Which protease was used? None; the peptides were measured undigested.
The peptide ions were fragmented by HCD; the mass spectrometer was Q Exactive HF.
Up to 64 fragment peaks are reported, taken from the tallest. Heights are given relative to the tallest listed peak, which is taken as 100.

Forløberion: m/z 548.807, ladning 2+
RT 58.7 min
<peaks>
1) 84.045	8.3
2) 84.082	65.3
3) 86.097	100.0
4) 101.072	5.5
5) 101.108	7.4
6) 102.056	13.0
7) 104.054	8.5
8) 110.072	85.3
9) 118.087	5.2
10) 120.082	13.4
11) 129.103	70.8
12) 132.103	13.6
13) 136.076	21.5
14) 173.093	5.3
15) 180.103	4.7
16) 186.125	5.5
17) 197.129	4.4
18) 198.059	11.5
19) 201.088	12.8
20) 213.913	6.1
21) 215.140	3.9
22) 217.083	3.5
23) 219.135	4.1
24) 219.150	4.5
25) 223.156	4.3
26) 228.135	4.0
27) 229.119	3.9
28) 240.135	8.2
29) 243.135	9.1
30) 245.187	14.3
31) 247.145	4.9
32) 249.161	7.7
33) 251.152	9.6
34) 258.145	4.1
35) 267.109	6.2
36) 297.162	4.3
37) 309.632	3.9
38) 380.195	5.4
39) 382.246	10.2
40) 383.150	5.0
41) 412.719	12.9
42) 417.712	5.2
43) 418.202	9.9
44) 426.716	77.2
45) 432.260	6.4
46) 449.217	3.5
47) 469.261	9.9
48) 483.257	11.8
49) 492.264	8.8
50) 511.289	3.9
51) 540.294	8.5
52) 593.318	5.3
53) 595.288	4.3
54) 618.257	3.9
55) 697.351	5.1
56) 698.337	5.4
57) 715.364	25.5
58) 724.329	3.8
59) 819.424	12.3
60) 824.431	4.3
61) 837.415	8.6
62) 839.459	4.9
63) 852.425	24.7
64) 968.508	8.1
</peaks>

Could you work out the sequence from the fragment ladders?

Precursor m/z = 548.807, charge = 2+, neutral mass = 1095.599 Da.

From a start of water plus a proton (19.018), the y ions read from the C-terminal end:
y1 132.103: +113.085 = L/I
y2 245.187: +113.084 = L/I
y3 382.246: +137.059 = H
y4 511.289: +129.043 = E
y(n) 839.459: +328.170 = a stretch of undetermined residues
y(n) 968.508: +129.049 = E
From the last y ion to the whole peptide (MH+): 128.10 = K

b series (read from the N-terminus; start 1.007, a proton):
b2 258.145: +257.138 = a gap that could be E + K, or R + T
b(n) 715.364: +457.219 = a stretch of undetermined residues
b(n) 852.425: +137.061 = H
Whole peptide (MH+, less water) minus the last b ion: 226.17 = maybe L/I + L/I

Sequence with mass gaps: KE[328.170 Da]EHLL. L is written for L/I.

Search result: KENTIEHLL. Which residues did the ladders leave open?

328.170: NTI, 328.175 by calculation
Calculated mass 1095.592 Da; observed 1095.599 Da.

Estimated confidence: 99%
Peak identities: 132.103 y1, 245.187 y2, 382.246 y3, 511.289 y4, 839.459 y7, 968.508 y8, 258.145 b2, 715.364 b6, 852.425 b7, 426.716 b7(2+), 483.257 b8(2+), 247.145 y4-H2O(2+), 240.135 b2-H2O, 697.351 b6-H2O, 698.337 b6-NH3, 417.712 b7-H2O(2+), 418.202 b7-NH3(2+), 101.108 a1, 824.431 a7, 540.294 prec-NH3(2+), 197.129 int TI-H2O, 215.140 int TI, 223.156 int HL-CO, 243.135 int IE, 251.152 int HL, 267.109 int EH, 380.195 int IEH, 84.045 immonium E-H2O, 84.082 immonium K-NH3, 86.097 immonium L/I, 102.056 immonium E, 110.072 immonium H